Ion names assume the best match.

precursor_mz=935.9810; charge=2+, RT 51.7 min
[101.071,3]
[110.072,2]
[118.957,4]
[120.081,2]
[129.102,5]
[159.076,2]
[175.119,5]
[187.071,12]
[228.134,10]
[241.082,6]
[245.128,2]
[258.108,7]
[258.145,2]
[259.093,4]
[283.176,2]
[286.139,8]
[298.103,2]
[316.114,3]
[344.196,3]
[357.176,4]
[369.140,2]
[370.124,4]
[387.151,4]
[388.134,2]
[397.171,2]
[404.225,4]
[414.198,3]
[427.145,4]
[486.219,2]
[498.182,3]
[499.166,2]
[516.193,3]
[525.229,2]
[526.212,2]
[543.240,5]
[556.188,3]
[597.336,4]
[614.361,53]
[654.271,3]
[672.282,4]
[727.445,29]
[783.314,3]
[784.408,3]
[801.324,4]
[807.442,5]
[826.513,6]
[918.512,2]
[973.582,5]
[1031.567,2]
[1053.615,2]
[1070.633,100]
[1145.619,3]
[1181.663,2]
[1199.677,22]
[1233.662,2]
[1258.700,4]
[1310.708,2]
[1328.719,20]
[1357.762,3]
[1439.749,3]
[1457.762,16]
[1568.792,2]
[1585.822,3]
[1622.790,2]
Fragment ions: [(175.119, "y1"), (404.225, "y3"), (614.361, "y5"), (727.445, "y6"), (826.513, "y7"), (973.582, "y8"), (1070.633, "y9"), (1199.677, "y10"), (1328.719, "y11"), (1457.762, "y12"), (1585.822, "y13"), (187.071, "b2"), (286.139, "b3"), (414.198, "b4"), (543.240, "b5"), (672.282, "b6"), (801.324, "b7"), (1568.792, "b14"), (597.336, "y5-17"), (1053.615, "y9-17"), (1181.663, "y10-18"), (1310.708, "y11-18"), (1439.749, "y12-18"), (784.408, "y13-18^2"), (397.171, "b4-17"), (525.229, "b5-18"), (526.212, "b5-17"), (654.271, "b6-18"), (783.314, "b7-18"), (159.076, "a2"), (258.145, "a3"), (228.134, "int(VQ)"), (241.082, "int(EE-18)"), (245.128, "int(PF)"), (258.108, "int(QE)"), (259.093, "int(EE)"), (344.196, "int(PFV)"), (357.176, "int(EVQ)"), (369.140, "int(QEE-18)"), (370.124, "int(EEE-18)"), (387.151, "int(QEE)"), (388.134, "int(EEE)"), (486.219, "int(EVQE)"), (516.193, "int(QEEE)"), (101.071, "Imm-Q"), (120.081, "Imm-F")]
Assignment: GEVQEEEPFVLPLTQR (0.99)
Mods: none
Theoretical neutral mass: 1869.9472 Da
Error: +0.1 ppm
Matched intensity: 88%
Backbone bonds with an ion: 13 of 15
Protein match: Titin (TTN, Q8WZ42)
Location: 15665-15680
Residues whose order the peaks leave open: G1-E2, P12-L13

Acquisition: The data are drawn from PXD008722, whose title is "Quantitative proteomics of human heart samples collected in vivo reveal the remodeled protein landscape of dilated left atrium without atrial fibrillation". The sample derives from Homo sapiens. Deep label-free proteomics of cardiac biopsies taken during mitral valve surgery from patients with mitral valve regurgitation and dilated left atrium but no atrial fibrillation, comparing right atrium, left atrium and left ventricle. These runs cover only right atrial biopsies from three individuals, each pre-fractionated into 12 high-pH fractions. Experimental condition: material: right atrium biopsy; clinical group: mitral valve regurgitation; fraction: 6. Digestion enzyme: trypsin. MS2 spectra: HCD, acquired on Q Exactive.